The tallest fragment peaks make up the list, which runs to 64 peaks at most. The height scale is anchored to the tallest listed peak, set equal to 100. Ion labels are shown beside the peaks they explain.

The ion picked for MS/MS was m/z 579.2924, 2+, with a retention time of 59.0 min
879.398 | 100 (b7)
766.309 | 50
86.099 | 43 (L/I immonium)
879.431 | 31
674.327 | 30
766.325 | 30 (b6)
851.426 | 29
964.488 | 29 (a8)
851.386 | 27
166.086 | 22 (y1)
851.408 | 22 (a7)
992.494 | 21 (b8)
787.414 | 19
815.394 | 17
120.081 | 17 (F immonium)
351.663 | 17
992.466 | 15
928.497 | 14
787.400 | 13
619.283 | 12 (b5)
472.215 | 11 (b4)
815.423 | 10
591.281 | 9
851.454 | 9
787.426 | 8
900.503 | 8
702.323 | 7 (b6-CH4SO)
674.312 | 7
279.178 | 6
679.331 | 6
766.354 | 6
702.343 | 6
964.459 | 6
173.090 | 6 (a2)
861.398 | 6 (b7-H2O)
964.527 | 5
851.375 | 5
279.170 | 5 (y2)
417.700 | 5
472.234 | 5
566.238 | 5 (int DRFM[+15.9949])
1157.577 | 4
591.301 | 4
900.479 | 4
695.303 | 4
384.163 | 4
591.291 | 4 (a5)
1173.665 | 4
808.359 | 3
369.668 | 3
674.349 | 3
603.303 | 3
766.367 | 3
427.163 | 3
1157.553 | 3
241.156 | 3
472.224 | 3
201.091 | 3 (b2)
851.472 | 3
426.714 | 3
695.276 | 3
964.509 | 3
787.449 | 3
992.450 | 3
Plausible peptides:
1) AEDRFM[+15.9949]LLF [99%]
Precursor error: +10.0 ppm
Matched intensity: 44%
Bond coverage: 6 of 8
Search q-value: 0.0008
Source protein: Formin-like protein 3 (FMNL3, Q8IVF7)
Protein positions: 709-717
Taxon: Homo sapiens
Precursor neutral mass: 1156.570 Da

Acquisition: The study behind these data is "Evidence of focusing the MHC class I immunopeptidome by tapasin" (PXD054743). Sample origin: Homo sapiens. Digestion enzyme: none used. Instrument = TripleTOF 5600.